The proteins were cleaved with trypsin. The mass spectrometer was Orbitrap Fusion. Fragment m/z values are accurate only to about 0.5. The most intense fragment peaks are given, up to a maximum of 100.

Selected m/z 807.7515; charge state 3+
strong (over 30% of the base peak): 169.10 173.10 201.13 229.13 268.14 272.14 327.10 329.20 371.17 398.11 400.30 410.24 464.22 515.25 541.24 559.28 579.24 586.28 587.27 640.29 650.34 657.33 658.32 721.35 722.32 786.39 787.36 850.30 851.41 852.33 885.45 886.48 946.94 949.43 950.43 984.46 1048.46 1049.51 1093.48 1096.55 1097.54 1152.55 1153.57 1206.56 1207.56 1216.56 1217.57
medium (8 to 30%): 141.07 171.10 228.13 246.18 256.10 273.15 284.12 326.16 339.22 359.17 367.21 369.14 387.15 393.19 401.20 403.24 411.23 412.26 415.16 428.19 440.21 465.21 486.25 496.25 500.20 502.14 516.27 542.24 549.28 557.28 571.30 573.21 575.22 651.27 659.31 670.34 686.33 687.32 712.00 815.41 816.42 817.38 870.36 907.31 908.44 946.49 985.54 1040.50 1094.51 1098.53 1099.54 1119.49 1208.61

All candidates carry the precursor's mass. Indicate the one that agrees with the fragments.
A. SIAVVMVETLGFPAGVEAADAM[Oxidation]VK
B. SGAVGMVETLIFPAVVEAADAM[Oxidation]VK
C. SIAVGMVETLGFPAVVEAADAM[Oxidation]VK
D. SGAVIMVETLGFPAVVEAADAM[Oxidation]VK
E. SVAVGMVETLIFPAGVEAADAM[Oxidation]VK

C, which is SIAVGMVETLGFPAVVEAADAM[Oxidation]VK.

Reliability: 0.99
Matched peaks:
246.18,y2 +VK
393.19,y3 +M[Oxidation]
464.22,y4 +A
579.24,y5 +D
650.34,y6 +A
721.35,y7 +A
850.30,y8 +E
949.43,y9 +V
1048.46,y10 +V
1119.49,y11 +A
1216.56,y12 +P
201.13,b2 +SI
272.14,b3 +A
371.17,b4 +V
428.19,b5 +G
559.28,b6 +M
787.36,b8 +VE
687.32,b14++
786.39,b16++ +VV
228.13,y2-H2O
410.24,b5-H2O
541.24,b6-H2O
640.29,b7-H2O
870.36,b9-H2O
1040.50,b11-H2O
173.10,a2
465.21,y4 13C
651.27,y6 13C
722.32,y7 13C
851.41,y8 13C
950.43,y9 13C
1217.57,y12 13C